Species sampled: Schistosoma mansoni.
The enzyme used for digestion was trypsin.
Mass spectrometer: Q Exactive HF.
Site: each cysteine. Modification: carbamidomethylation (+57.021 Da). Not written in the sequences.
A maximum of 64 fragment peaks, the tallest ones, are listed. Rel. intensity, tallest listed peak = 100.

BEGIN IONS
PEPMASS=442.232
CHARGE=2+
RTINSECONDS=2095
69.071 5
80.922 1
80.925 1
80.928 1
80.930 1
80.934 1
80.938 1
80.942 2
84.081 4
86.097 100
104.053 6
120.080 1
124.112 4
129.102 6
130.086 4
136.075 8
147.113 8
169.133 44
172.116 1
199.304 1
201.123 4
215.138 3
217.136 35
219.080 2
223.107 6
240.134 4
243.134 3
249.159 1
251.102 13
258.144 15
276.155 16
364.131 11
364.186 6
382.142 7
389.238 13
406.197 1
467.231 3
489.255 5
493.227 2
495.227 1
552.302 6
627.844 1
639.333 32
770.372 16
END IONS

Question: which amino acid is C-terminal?
Residue: lysine (K).

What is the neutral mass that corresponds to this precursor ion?
882.449 Da. Working: subtract the proton mass 1.00728 from the m/z, then multiply by 2.

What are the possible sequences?
- IMSYIEK (99%)

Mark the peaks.
y1	147.113
y2	276.155
y3	389.238
y4	552.302
y5	639.333
y6	770.372
b4	495.227
y1-H2O	129.102
y1-NH3	130.086
y2-H2O	258.144
a2	217.136
a4	467.231
int. IE-CO	215.138
int. MS	219.080
int. SY-CO	223.107
int. IE	243.134
int. SY	251.102
int. MSY-H2O	364.131
int. SYI	364.186
int. MSY	382.142
int. YIE	406.197
int. SYIE	493.227
immonium K-NH3	84.081
immonium L/I	86.097
immonium M	104.053
immonium Y	136.075